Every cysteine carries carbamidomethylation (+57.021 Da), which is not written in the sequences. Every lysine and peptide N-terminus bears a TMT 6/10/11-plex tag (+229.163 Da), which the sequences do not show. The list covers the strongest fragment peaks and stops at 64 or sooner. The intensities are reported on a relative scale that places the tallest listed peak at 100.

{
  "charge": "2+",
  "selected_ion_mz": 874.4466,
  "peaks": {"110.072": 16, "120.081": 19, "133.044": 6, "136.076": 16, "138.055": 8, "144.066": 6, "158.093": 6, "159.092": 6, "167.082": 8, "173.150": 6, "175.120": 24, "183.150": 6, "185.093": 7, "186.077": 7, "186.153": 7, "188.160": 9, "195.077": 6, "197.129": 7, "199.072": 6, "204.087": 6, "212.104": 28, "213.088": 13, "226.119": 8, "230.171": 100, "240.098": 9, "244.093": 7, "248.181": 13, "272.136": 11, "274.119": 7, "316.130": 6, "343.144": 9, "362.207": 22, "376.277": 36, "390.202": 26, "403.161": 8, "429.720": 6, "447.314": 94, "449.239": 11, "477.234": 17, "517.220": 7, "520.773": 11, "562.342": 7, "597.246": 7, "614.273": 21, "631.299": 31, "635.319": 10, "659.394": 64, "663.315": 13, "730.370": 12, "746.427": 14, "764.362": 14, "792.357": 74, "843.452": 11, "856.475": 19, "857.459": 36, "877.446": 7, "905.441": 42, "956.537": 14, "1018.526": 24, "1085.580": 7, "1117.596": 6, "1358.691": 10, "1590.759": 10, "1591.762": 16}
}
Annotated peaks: 133.04 (imm. C(cam)), 158.09 (y1-NH3), 159.09 (imm. W), 175.12 (y1), 230.17 (intact tag), 272.14 (y2-NH3), 343.14 (int PNM), 362.21 (a1), 390.20 (b1), 403.16 (int SWE), 449.24 (a2), 477.23 (b2), 517.22 (y4-NH3), 614.27 (y5-NH3), 631.30 (y5), 635.32 (a3), 663.32 (b3), 730.37 (y6), 764.36 (a4), 792.36 (b4), 843.45 (y7), 877.45 (a5), 905.44 (b5), 956.54 (y8), 1018.53 (b6), 1085.58 (y9), 1117.60 (b7), 1358.69 (y11)
Likeliest peptide: CSWEILVPNMNR, 0.99
PTMs: only the fixed ones | Mass error: +2.2 ppm | Explained intensity: 50% | Bonds covered: 8 of 11 | Source protein: Scavenger receptor cysteine-rich domain-containing protein DMBT1 (Dmbt1, Q60997) | Protein's organism: Mus musculus | Observed mass: 1746.879 Da | Order not fixed by the main ion series: P8-N11

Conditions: The sample was obtained from Mus musculus. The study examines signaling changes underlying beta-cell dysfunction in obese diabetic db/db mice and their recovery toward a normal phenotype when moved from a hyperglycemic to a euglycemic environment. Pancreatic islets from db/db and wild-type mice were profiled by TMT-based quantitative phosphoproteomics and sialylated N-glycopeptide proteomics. Sample details: strain: C57BL/6J; material: pancreatic islets.